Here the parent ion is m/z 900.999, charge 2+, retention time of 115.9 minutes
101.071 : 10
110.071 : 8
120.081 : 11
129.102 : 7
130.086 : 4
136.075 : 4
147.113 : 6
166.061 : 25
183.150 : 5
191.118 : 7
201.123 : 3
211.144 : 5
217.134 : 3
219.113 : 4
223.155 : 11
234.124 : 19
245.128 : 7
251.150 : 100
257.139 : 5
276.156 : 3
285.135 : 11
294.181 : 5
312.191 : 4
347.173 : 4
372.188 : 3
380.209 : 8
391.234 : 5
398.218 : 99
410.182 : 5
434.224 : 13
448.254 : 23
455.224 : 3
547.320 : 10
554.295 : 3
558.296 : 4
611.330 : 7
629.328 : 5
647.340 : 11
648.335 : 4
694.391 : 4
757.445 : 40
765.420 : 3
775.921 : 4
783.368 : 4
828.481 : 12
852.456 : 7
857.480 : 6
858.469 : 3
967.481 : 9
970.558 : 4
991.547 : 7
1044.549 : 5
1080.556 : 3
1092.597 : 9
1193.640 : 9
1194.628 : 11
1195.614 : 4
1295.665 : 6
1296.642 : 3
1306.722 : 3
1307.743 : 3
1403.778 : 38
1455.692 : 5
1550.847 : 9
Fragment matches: 110.071 imm. H, 120.081 imm. F, 129.102 y1-H2O, 130.086 y1-NH3, 136.075 imm. Y, 147.113 y1, 183.150 int PL-CO, 201.123 int IS, 211.144 int PL, 217.134 int FP-CO, 223.155 a2, 245.128 int FP, 251.150 b2, 257.139 int HF-CO, 276.156 y2, 285.135 int HF, 294.181 int PLT-H2O, 312.191 int PLT, 380.209 b3-H2O, 398.218 b3, 434.224 y4, 647.340 int PLTTYA, 757.445 y7, 775.921 y14(2+), 828.481 y8, 991.547 y9, 1044.549 b9, 1092.597 y10, 1193.640 y11, 1306.722 y12, 1403.778 y13, 1550.847 y14
Top hit: IHFPLTTYAPLISAEK
Conf.: 99%
Backbone bonds with an ion: 11 of 15
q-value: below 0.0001
Protein match: Tubulin alpha chain (DPMN_057971, A0A9D4HCW2)
Order not fixed by the main ion series: I1-H2, P10-I12, S13-A14

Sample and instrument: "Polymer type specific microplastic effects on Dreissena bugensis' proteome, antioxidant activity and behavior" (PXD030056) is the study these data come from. Species: Dreissena rostriformis bugensis. The sample: material: digestive gland. The proteins had been digested by trypsin. Acquisition was done on Q Exactive HF-X.